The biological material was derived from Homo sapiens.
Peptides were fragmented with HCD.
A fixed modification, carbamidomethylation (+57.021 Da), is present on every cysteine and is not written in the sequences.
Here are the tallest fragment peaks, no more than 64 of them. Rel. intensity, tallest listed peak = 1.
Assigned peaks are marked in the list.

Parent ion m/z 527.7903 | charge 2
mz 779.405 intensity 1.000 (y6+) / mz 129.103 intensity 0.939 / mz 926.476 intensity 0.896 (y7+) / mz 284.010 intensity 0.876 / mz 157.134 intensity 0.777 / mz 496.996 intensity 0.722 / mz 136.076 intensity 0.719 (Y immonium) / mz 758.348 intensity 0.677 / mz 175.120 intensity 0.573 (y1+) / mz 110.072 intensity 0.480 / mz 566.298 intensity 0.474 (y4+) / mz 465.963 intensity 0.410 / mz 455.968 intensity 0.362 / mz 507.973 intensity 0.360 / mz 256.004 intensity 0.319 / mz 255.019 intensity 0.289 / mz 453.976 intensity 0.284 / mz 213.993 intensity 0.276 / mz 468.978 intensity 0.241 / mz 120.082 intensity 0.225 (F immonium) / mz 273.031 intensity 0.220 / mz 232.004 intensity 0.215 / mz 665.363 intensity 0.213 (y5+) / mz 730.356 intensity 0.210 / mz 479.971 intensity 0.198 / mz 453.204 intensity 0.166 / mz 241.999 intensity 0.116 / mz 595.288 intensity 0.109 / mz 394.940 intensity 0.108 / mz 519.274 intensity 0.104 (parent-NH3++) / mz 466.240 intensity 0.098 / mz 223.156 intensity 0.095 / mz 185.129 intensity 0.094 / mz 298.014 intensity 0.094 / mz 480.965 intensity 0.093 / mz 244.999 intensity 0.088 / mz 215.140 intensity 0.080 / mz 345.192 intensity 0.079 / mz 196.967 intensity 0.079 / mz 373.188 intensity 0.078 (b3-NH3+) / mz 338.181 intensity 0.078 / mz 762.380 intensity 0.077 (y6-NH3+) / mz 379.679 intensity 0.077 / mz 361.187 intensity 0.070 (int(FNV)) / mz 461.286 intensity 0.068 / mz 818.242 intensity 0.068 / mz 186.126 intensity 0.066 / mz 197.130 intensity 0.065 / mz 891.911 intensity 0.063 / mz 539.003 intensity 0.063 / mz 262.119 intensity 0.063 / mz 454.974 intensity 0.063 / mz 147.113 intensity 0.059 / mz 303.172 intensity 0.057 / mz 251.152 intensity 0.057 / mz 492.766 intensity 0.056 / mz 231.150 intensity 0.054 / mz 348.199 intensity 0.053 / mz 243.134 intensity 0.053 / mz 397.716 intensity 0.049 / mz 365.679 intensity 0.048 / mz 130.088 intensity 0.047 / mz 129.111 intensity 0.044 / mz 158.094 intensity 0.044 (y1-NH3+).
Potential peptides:
#1 KFNVLYDR: near certain, 99%
PTMs: none
Error: +5.0 ppm
Share of listed intensity explained: 30%
Cleavages seen: 5 of 7
Source protein: COP9 signalosome complex subunit 6 (COPS6, Q7L5N1)
Location: 308-315
Observed mass: 1053.566 Da
Order taken from the database: L5-D7